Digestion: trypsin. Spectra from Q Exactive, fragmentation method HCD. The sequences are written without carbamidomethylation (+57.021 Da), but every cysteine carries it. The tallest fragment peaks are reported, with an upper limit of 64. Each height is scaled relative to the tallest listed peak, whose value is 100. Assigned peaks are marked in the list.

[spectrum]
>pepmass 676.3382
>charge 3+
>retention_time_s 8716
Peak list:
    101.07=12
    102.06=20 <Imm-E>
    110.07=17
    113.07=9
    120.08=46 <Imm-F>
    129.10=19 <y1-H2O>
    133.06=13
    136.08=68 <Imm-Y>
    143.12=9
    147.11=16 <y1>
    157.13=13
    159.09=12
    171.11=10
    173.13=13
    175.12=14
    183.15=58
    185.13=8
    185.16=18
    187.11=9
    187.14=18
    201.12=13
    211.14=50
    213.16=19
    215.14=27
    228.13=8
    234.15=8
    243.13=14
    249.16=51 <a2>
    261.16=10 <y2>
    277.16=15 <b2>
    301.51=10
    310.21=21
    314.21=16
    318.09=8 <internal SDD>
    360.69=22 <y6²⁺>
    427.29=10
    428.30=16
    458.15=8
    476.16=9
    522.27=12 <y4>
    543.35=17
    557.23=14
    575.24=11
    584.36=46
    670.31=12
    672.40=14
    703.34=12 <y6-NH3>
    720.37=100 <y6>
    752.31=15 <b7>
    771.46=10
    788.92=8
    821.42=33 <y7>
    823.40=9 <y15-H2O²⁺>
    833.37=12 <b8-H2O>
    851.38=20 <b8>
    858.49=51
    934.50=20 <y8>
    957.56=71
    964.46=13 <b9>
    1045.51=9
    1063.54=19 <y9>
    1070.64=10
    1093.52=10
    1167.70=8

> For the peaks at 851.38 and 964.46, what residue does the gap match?
The spacing of 113.08 matches leucine or isoleucine (L/I), whose residue mass is 113.08.

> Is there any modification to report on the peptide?
No modifications to list.

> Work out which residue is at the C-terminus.
That is lysine (K).

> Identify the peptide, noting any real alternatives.
LYSASDDVIELTPTNFNK
Match confidence: very high, 99%
Close rivals: none

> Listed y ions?
y1, y2, y4, y6, y7, y8 and y9.

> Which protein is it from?
Protein disulfide-isomerase A6 (PDIA6, A0A8V0XGH4, Gallus gallus), residues 25 to 42; it is shared, with other genes numbering 1.